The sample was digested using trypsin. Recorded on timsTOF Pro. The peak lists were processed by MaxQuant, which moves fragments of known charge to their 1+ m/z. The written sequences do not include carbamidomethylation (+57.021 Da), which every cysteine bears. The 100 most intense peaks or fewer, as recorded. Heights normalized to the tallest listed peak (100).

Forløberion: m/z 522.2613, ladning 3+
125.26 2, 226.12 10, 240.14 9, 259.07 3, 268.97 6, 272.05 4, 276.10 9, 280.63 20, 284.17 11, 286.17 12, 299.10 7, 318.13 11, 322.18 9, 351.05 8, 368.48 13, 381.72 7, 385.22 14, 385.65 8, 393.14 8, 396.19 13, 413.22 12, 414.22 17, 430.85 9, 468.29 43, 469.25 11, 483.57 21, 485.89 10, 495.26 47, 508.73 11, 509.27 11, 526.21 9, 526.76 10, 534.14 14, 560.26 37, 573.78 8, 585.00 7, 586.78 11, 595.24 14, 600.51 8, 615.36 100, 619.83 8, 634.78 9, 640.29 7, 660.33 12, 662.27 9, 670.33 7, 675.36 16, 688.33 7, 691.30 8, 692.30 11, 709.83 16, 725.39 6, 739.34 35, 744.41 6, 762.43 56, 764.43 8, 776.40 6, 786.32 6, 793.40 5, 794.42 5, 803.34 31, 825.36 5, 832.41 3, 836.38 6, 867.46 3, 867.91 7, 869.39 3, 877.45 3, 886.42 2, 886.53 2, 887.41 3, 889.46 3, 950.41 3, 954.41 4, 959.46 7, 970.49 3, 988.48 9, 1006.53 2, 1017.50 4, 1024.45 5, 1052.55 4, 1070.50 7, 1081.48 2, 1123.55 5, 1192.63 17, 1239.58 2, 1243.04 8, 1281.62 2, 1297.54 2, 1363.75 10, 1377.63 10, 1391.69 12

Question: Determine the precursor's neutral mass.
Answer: Neutral mass = 3 × (m/z − 1.00728) = 1563.762 Da.

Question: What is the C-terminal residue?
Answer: Lysine [K].

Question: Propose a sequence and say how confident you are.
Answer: RQQM(+15.99)QDFFLAHK (confidence 99%)

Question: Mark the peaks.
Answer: 280.63 [b4++], 284.17 [y2], 381.72 [y6++], 385.22 [a3], 396.19 [b3-NH3], 413.22 [b3], 468.29 [y4], 469.25 [internal-FLAH], 560.26 [b4], 615.36 [y5], 688.33 [b5], 709.83 [b11++], 739.34 [b6-CH4SO], 762.43 [y6], 786.32 [b6-NH3], 803.34 [b6], 877.45 [y7], 886.42 [b7-CH4SO], 950.41 [b7], 988.48 [y8-NH3], 1281.62 [b10]